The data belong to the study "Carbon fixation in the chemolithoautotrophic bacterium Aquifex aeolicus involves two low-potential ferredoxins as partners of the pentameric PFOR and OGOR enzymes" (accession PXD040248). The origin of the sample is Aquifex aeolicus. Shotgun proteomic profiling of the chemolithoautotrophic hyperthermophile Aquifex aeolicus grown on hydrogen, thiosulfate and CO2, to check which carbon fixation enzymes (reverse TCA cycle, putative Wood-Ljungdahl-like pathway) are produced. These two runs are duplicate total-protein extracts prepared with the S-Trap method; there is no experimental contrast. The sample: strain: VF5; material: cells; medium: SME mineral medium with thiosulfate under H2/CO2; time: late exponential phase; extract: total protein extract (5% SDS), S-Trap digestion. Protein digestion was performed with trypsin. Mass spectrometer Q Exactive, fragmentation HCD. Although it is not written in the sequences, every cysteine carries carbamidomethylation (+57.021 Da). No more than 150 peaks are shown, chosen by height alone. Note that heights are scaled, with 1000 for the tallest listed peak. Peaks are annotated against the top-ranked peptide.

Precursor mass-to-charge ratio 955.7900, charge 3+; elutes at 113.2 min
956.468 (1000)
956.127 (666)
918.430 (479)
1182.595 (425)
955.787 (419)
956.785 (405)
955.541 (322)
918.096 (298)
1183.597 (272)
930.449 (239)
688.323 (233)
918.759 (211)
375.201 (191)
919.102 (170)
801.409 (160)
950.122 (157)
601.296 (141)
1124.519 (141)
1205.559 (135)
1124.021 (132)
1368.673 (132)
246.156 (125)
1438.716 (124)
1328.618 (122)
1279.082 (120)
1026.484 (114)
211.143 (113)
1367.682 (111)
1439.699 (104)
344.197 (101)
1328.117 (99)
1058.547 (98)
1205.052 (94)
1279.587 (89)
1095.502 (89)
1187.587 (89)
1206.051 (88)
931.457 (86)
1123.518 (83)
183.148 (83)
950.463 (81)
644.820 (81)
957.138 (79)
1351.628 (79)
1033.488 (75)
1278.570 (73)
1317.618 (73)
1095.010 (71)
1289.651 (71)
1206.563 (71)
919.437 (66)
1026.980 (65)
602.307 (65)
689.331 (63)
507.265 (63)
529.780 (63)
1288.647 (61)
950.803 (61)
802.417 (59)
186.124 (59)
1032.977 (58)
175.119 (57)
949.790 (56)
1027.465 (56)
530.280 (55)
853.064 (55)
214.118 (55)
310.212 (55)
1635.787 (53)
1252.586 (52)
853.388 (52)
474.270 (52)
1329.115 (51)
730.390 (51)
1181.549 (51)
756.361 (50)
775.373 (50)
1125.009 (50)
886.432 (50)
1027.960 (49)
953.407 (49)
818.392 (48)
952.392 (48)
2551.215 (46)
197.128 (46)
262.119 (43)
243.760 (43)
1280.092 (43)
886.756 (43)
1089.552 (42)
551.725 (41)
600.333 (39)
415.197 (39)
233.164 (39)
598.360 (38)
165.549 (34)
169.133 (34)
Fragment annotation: 175.119 = y1, 246.156 = y2, 375.201 = y3, 601.296 = y5, 688.323 = y6, 801.409 = y7, 930.449 = y8, 1058.547 = y9, 529.780 = y9^2+, 1187.587 = y10, 1288.647 = y11, 644.820 = y11^2+, 818.392 = y14^2+, 1026.484 = y18^2+, 1095.010 = y19^2+, 1123.518 = y20^2+, 1205.052 = y21^2+, 1278.570 = y22^2+, 1328.117 = y23^2+, 918.096 = y24^3+, 211.143 = b2, 310.212 = b3, 1032.977 = b18^2+, 1181.549 = b21^2+, 1124.021 = b20-18^2+, 183.148 = a2, 949.790 = p-18^3+, 950.122 = p-17^3+, 955.787 = p^3+, 169.133 = internal-PV-28, 197.128 = internal-PV, 344.197 = internal-PVF, 530.280 = y9^2+ 13C, 689.331 = y6 13C, 802.417 = y7 13C, 918.430 = y24^3+ 13C, 918.759 = y24^3+ 13C2, 931.457 = y8 13C, 950.463 = p-17^3+ 13C, 950.803 = p-17^3+ 13C2, 956.127 = p^3+ 13C, 956.468 = p^3+ 13C2, 1026.980 = y18^2+ 13C, 1033.488 = b18^2+ 13C, 1095.502 = y19^2+ 13C, 1124.519 = b20-18^2+ 13C, 1205.559 = y21^2+ 13C, 1206.051 = y21^2+ 13C2, 1206.563 = y21^2+ 13C3, 1279.082 = y22^2+ 13C, 1279.587 = y22^2+ 13C2, 1280.092 = y22^2+ 13C3, 1289.651 = y11 13C, 1328.618 = y23^2+ 13C, 1329.115 = y23^2+ 13C2
Peptide call: IPVFYGHSESISMETEKEISPEEAR
Certainty: secure
Mass error: -2.0 ppm
Bonds covered: 19 of 24
Precursor neutral mass: 2864.348 Da
Order not fixed by the main ion series: S8-I11, S12-E14
Probably co-isolated: IFNVAGQPIDEQGPVEAK/2 at m/z 956.49, with 474.270 = b4, 600.333 = y6, 730.390 = b7, 1182.595 = y11, 1367.682 = y13, 1438.716 = y14